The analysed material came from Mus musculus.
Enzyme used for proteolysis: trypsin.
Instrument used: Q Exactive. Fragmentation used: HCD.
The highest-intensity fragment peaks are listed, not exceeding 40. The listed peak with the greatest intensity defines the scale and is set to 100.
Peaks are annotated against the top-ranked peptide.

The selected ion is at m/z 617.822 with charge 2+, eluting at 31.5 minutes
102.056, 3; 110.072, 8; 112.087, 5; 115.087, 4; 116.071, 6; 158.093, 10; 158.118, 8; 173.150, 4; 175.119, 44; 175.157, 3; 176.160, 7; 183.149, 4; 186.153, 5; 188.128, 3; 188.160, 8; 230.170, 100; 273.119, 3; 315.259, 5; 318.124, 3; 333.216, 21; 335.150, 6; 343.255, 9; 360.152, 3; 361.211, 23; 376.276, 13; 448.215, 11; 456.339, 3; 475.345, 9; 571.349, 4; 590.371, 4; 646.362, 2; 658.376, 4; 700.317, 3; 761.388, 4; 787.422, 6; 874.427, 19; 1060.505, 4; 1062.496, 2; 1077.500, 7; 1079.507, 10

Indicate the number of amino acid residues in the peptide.
9 residues in total.

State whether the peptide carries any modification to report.
Yes, modified as follows: a TMT 6/10/11-plex tag on the N-terminus.

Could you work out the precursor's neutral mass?
A neutral mass of 1233.629 Da follows from (m/z − 1.00728) × 2.

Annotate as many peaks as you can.
imm. E (102.056); imm. R-NH3 (112.087); y1-NH3 (158.093); y1 (175.119); whole tag (230.170); y2-NH3 (273.119); a1 (333.216); y3-NH3 (360.152); b1 (361.211); y4 (448.215); b3 (571.349); b4 (658.376); b5 (787.422); y8 (874.427)

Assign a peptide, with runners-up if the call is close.
#1 [TMT6plex]-MPLSEASDR (confident)

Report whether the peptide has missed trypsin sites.
The peptide contains none.